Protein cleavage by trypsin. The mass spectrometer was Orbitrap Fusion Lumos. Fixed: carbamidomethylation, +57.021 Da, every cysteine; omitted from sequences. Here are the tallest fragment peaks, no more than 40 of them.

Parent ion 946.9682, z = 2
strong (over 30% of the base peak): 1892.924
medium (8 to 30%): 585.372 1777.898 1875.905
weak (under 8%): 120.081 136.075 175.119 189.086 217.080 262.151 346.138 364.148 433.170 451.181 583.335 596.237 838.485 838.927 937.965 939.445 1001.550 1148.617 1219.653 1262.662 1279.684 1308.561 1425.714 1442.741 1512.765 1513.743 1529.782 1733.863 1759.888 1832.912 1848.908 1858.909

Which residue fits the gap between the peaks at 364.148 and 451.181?
Here the gap is 87.033, a match for serine (S) with its residue mass of 87.032.

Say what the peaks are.
175.119,y1
262.151,y2
585.372,y5
1279.684,y10
1442.741,y11
1529.782,y12
838.927,y13^2
1777.898,y14
217.080,b2
364.148,b3
451.181,b4
1308.561,b10
838.485,y7-17
1001.550,y8-17
1148.617,y9-17
1262.662,y10-17
1425.714,y11-17
1512.765,y12-17
1759.888,y14-18
346.138,b3-18
433.170,b4-18
596.237,b5-18
189.086,a2
937.965,precursor-18^2
1892.924,precursor
120.081,F immonium
136.075,Y immonium

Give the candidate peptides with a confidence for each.
DTFSYNFYNRPILSR
How sure: secure

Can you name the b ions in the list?
b2, b3, b4 and b10.

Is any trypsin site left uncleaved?
None.

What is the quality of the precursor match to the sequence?
Taking 946.9681 as the calculated m/z, the error equals +0.1 ppm.

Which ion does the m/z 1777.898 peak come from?
The identity of the m/z 1777.898 peak is y14: the last 14 residues (TFSYNFYNRPILSR), charge 1+.